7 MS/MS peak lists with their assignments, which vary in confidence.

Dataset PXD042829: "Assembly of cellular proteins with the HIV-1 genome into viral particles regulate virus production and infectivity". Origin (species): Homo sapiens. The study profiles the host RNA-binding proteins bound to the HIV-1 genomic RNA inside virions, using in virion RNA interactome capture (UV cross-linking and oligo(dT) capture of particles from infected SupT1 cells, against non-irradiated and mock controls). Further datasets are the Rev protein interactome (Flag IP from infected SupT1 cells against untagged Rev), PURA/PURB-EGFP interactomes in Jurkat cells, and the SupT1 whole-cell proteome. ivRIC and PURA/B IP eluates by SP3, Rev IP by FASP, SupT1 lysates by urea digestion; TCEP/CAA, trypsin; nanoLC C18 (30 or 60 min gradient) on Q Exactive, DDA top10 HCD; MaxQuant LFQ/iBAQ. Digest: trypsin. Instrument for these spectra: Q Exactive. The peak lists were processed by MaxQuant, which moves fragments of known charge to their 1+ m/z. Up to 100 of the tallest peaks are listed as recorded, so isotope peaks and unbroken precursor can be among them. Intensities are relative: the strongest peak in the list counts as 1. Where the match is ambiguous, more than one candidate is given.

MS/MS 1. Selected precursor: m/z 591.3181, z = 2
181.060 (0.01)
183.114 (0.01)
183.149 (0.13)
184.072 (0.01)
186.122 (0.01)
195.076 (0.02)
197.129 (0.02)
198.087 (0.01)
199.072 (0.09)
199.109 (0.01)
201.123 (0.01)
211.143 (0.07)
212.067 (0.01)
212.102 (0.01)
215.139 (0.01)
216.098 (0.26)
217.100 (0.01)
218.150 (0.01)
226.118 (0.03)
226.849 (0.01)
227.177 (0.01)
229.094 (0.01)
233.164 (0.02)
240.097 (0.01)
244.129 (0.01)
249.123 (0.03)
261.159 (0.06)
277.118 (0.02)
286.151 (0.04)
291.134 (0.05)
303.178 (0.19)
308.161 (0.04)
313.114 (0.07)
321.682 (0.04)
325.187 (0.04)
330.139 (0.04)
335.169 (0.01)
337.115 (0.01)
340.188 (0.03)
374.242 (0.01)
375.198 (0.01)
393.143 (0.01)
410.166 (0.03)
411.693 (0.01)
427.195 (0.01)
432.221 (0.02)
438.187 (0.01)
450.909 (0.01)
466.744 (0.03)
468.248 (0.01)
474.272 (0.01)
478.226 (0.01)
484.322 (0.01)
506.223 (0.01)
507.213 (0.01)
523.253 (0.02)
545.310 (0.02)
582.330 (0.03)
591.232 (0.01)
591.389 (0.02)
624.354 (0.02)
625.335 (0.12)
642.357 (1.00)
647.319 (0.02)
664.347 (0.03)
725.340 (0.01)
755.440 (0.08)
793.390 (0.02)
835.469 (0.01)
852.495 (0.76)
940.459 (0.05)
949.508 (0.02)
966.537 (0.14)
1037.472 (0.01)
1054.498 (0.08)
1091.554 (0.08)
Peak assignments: PL-CO internal (183.15), b2-H2O (198.09), b2-NH3 (199.07), PL internal (211.14), NP internal (212.10), b2 (216.10), b2 isotope (217.10), NN internal (229.09), y2-NH3 (286.15), y2 (303.18), b3-NH3 (313.11), y5++ (321.68), NPL internal (325.19), b3 (330.14), PLE internal (340.19), b4-NH3 (410.17), b4 (427.20), y3 (432.22), PLEQ internal (468.25), b5-NH3 (523.25), y4 (545.31), y5-NH3 (625.34), y5 (642.36), y6 (755.44), y7-NH3 (835.47), y7 (852.50), y8-NH3 (949.51), y8 (966.54)
Likeliest peptide: TNNPLPLEQR
Conf.: almost certain

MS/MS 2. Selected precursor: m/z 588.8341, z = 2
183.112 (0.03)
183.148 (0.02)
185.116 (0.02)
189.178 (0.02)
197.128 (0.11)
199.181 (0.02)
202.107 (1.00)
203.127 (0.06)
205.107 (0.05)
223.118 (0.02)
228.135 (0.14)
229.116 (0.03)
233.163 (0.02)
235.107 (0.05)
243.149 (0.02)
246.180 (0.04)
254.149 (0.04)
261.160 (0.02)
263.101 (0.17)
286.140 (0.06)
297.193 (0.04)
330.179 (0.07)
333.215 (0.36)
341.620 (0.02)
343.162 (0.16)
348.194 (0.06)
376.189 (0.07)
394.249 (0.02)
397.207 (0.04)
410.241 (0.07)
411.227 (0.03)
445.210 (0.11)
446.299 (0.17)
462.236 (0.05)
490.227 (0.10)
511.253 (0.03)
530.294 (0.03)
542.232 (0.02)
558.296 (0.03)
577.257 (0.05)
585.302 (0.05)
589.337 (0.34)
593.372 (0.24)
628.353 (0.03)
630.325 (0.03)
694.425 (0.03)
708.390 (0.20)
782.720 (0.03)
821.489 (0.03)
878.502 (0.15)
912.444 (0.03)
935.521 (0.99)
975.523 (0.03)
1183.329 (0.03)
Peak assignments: LGG internal (228.14), DF-CO internal (235.11), y2 (246.18), FL internal (261.16), DF internal (263.10), GLD internal (286.14), FLS-H2O internal (330.18), y3 (333.22), GGLD internal (343.16), FLS internal (348.19), LDF internal (376.19), y4 (446.30), y5 (593.37), y6 (708.39), y7 (821.49), y8 (878.50), y9 (935.52)
Likeliest peptide: GALGGLDFLSVK
Conf.: almost certain

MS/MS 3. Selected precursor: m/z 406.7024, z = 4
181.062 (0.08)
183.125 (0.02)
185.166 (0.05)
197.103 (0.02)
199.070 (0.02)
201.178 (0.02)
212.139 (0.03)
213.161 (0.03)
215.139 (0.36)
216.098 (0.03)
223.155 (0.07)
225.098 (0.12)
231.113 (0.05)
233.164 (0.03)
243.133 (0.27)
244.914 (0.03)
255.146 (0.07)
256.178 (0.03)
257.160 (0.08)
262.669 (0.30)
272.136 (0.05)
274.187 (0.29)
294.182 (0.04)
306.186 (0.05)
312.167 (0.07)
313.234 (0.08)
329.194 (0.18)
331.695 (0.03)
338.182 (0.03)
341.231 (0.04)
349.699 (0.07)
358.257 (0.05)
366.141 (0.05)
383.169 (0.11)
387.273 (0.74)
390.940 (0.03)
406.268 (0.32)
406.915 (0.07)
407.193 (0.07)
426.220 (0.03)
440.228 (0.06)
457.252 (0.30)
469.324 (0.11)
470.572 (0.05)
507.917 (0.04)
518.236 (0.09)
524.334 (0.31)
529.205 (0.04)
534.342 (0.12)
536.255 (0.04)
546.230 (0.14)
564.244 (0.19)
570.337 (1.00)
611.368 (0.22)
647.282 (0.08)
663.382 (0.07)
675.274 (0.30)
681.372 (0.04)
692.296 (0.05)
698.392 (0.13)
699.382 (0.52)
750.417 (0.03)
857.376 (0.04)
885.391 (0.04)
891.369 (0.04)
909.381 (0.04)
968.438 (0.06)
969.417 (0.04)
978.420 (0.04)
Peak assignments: b2-NH3 (199.07), b2 (216.10), y2-H2O (256.18), y2-NH3 (257.16), y4++ (262.67), y2 (274.19), y5++ (306.19), SHI internal (338.18), y6++ (349.70), y3 (387.27), y4 (524.33), DRYE internal (564.24), y5 (611.37), y6-NH3 (681.37), y6 (698.39), b7-NH3 (909.38)
Likeliest peptide: SQDRYEFSSHIVR
Conf.: almost certain

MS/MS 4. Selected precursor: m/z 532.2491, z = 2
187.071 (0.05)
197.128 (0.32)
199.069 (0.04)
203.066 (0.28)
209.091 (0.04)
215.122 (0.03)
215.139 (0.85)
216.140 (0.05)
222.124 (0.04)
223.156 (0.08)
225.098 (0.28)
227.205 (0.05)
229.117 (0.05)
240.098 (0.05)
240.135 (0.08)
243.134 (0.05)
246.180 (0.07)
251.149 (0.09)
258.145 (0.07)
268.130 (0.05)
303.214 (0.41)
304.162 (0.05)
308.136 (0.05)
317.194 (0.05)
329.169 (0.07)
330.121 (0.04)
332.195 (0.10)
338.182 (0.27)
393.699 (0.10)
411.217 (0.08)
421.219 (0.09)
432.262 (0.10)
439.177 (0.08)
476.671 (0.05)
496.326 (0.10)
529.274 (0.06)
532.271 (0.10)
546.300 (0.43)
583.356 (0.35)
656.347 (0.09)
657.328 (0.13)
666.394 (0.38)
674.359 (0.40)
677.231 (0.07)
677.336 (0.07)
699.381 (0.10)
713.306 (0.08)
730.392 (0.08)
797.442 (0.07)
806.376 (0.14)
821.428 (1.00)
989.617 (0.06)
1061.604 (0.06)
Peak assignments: b2 (203.07), y2 (246.18), y4 (496.33), y5 (583.36), y6-CH4SO (666.39), y6 (730.39)
Likeliest peptide: SDMM[Oxidation]SHLVK
Conf.: highly likely

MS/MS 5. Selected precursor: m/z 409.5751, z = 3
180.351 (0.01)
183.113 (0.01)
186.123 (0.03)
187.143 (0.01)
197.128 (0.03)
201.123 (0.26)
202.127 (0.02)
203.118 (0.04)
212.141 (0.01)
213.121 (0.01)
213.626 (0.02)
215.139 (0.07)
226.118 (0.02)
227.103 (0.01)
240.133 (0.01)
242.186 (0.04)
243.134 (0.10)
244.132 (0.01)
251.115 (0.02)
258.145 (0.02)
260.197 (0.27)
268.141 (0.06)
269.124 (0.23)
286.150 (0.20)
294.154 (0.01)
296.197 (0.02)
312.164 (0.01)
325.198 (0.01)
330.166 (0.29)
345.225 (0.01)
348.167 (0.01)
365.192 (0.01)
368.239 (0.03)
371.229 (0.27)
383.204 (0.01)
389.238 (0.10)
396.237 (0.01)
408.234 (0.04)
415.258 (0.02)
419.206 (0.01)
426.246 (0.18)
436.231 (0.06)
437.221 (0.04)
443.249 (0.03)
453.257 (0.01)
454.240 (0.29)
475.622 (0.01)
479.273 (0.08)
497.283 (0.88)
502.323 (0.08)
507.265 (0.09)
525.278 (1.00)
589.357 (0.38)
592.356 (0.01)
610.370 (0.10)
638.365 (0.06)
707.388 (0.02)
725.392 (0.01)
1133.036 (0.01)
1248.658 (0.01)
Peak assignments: IS-H2O internal (183.11), IS internal (201.12), IS internal isotope (202.13), IE-CO internal (215.14), PAA internal (240.13), y2-H2O (242.19), IE internal (243.13), y2 (260.20), b2-H2O (268.14), b2-NH3 (269.12), b2 (286.15), RPA internal (325.20), SIE internal (330.17), b3-H2O (365.19), y3-H2O (371.23), b3 (383.20), y3 (389.24), RPAA internal (396.24), a4 (426.25), b4-H2O (436.23), ISIE internal (443.25), b4 (454.24), a5 (497.28), y4 (502.32), b5-H2O (507.27), b5 (525.28), y5 (589.36), a6 (610.37), b6 (638.37), b7-H2O (707.39), b7 (725.39)
Likeliest peptide: ERPAAISIEIK
Conf.: almost certain

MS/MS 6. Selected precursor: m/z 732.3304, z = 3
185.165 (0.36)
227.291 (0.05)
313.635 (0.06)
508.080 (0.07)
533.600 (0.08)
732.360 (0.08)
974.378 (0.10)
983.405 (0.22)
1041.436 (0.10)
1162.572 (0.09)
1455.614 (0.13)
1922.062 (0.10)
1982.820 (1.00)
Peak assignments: a2 (185.17), y16-NH3++ (983.41), y17++ (1041.44), y16 (1982.82)
Likeliest peptide: LVFDDM[Oxidation]PRSADYFM[Oxidation]QEAK
Conf.: about even

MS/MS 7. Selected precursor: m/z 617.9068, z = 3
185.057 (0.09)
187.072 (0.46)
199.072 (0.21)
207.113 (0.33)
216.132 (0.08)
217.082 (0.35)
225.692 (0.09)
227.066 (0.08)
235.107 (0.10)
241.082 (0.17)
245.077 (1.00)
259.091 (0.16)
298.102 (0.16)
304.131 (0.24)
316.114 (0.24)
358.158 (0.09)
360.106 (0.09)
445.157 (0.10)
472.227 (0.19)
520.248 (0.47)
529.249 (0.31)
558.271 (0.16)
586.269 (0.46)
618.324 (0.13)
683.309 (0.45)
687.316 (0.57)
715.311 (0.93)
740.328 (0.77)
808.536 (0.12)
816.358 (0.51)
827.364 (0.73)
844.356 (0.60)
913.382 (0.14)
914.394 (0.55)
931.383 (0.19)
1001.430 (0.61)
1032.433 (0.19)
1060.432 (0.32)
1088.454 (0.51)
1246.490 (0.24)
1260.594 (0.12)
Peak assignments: y2-H2O (245.08), GEE-H2O internal (298.10), GEE internal (316.11), b9++ (358.16), y3-H2O (360.11), EGEE internal (445.16), b6 (472.23), b7 (529.25), a8 (558.27), b8 (586.27), a9 (687.32), b9 (715.31), a10 (816.36), b10 (844.36), b11-H2O (913.38), b11 (931.38), a12 (1032.43), b12 (1060.43), b14 (1246.49)
Likeliest peptide: RGGGSGGGEESEGEEVDED
Conf.: highly likely